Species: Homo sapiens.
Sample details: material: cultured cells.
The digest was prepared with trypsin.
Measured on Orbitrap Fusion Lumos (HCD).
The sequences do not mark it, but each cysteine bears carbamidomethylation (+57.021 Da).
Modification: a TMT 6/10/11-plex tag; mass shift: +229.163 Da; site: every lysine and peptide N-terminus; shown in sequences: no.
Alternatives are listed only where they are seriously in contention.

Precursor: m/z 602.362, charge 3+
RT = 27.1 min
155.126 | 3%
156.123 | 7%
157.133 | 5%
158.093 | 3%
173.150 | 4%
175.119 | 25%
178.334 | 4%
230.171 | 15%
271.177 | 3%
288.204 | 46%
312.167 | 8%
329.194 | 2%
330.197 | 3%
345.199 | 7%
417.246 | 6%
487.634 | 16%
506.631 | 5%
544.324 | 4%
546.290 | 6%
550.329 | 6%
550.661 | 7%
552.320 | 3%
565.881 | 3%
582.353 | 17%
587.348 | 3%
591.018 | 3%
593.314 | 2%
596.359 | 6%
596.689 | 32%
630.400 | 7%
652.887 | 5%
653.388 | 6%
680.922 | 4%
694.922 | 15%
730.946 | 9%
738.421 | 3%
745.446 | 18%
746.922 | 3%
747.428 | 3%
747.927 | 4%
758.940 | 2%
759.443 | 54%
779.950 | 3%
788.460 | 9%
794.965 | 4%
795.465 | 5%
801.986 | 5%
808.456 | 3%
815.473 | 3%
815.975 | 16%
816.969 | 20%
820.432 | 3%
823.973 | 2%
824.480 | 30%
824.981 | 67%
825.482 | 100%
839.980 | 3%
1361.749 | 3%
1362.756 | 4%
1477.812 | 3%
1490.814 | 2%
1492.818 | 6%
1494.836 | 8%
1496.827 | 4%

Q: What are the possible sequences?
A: DKAKEEELR
Match confidence: high
Other possibilities: none in contention

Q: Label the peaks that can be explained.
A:
- b7++, 759.443
- y2, 288.204
- parent-NH3+++, 596.689
- y1, 175.119
- y8+++, 487.634
- b6++, 694.922
- intact tag, 230.171
- y8++, 730.946
- b5++, 630.400
- b1, 345.199
- y4, 546.290
- y3, 417.246
- parent-H2O+++, 596.359
- y1-NH3, 158.093
- b4++, 565.881
- y2-NH3, 271.177
- y7++, 552.320